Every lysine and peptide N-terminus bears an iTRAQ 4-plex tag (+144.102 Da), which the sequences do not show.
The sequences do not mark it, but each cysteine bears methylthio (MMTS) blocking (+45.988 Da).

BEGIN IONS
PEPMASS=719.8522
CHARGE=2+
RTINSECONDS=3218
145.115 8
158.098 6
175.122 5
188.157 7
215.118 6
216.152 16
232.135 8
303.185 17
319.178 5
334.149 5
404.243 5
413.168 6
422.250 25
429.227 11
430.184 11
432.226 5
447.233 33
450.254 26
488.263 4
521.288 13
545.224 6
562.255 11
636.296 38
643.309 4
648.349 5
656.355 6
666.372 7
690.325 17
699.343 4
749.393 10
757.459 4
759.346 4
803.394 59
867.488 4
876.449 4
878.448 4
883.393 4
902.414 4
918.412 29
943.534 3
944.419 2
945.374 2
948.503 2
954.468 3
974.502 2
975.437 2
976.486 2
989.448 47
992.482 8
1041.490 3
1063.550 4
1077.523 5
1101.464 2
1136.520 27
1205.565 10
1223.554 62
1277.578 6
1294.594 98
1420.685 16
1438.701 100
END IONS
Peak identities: 175.122 (y1), 303.185 (b2), 319.178 (y3), 422.250 (a3), 429.227 (y4-H2O), 447.233 (y4), 450.254 (b3), 521.288 (b4), 545.224 (y5-NH3), 562.255 (y5), 690.325 (y6), 749.393 (b6), 803.394 (y7), 918.412 (y8), 975.437 (b8-NH3), 989.448 (y9), 992.482 (b8), 1136.520 (y10), 1205.565 (y11-H2O), 1223.554 (y11), 1438.701 (parent)
Interpretation: ASFADIQDQSGR (prob. 99%)
Modified residues: only the fixed ones | Error: -5.0 ppm | Explained intensity: 61% | Species: Acidithiobacillus ferrooxidans | Precursor neutral mass: 1437.690 Da

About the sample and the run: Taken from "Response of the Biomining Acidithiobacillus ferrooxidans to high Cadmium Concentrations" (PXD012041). Organism: Acidithiobacillus ferrooxidans ATCC 53993. Cells washed, sonicated; proteins precipitated, reduced (TCEP), alkylated (MMTS), trypsin-digested, iTRAQ 4-plex labelled (114 control, 115 adapted 100 mM CdSO4, 116 75 mM CdSO4 shock), pooled; nanoLC C18 250 min gradient, TripleTOF 5600 IDA. Sample details: strain: ATCC 53993; material: cells; itraq mix: control (114), adapted to 100 mM CdSO4 (115), 60 min shock in 75 mM CdSO4 (116). Proteolysis: trypsin. Measurements were performed with TripleTOF 5600 as the instrument.